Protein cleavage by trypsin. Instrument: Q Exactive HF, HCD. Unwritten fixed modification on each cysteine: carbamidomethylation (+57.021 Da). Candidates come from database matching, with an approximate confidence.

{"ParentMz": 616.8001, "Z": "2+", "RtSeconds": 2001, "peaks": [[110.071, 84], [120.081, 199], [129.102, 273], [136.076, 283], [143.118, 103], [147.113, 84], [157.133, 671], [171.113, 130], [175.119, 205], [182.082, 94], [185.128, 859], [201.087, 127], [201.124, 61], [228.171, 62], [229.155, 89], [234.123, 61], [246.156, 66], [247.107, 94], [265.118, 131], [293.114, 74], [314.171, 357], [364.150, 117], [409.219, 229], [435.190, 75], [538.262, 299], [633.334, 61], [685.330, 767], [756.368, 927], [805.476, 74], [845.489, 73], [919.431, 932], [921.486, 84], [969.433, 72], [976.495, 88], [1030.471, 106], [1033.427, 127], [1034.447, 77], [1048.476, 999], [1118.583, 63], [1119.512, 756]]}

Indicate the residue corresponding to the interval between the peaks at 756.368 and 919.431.
Here the gap is 163.063, a match for tyrosine (Y) with its residue mass of 163.063.

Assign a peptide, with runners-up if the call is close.
IAEYAFEYAR
Reliability: 0.99

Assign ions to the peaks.
175.119 y1
246.156 y2
409.219 y3
538.262 y4
685.330 y5
756.368 y6
919.431 y7
1048.476 y8
1119.512 y9
185.128 b2
314.171 b3
1030.471 y8-H2O
969.433 b8-H2O
157.133 a2
201.087 internal AE
265.118 internal EY-CO
293.114 internal EY
364.150 internal AEY
435.190 internal AEYA
120.081 imm F
136.076 imm Y

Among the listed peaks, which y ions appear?
y1, y2, y3, y4, y5, y6, y7, y8 and y9.